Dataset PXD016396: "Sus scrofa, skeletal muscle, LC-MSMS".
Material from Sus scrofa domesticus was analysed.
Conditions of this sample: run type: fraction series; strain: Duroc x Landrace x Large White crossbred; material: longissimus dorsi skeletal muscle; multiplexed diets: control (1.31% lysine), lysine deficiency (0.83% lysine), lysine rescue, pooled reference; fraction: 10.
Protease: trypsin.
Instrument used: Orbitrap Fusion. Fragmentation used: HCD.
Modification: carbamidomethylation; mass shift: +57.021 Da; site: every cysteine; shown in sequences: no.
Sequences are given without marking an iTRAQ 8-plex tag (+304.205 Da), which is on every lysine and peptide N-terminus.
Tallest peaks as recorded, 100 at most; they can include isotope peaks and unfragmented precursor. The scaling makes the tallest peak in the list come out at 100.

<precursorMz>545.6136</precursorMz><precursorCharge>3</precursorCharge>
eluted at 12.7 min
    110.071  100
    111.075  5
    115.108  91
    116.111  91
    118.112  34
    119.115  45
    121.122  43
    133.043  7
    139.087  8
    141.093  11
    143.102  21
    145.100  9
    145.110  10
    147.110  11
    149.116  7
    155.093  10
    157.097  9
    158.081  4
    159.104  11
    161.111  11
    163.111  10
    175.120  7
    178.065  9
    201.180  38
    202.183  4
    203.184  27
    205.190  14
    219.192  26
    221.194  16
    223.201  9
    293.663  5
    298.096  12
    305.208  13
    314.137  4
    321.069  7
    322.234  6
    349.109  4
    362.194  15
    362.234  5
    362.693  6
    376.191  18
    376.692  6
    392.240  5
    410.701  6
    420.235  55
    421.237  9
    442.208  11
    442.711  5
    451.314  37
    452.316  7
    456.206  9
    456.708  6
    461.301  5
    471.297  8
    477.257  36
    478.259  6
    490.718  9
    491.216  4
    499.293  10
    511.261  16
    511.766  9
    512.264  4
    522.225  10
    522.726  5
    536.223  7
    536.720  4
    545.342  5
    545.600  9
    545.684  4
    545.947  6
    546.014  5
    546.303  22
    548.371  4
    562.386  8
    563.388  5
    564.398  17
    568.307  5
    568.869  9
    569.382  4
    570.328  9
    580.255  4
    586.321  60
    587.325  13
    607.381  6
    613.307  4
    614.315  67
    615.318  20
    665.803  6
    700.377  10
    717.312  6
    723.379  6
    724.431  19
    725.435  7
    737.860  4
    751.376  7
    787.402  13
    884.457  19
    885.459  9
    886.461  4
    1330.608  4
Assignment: DGHHCCLK
Certainty: 0.99
Close rivals: none in contention
Formula: C54[13C]14H111N21[15N]2O19S2 | Precursor mass error: -5.4 ppm | Bond coverage: 7 of 7 | Neutral mass: 1633.819 Da | Order not shown by the fragments: none
Identified fragments:
H immonium	110.071
reporter	116.111
reporter	115.108
b3	614.315
a3	586.321
b1	420.235
reporter	119.115
reporter	121.122
y1	451.314
b2	477.257
reporter	118.112
b3 isotope	615.318
y3	724.431
y4	884.457
b4^2	376.191
y2	564.398
y5^2	511.261
a3 isotope	587.325
cleaved tag	305.208
int. HC	298.096
y5^2 isotope	511.766
b5^2	456.206
y4 isotope	885.459
b1 isotope	421.237
C(cam) immonium	133.043
b6^2	536.223
b4	751.376
int. CC	321.069
y3 isotope	725.435
y1 isotope	452.316
b5^2 isotope	456.708
b2 isotope	478.259
b4^2 isotope	376.692
a4	723.379
H immonium isotope	111.075
a1	392.240
y4 2nd isotope	886.461
b6^2 isotope	536.720
y5^2 2nd isotope	512.264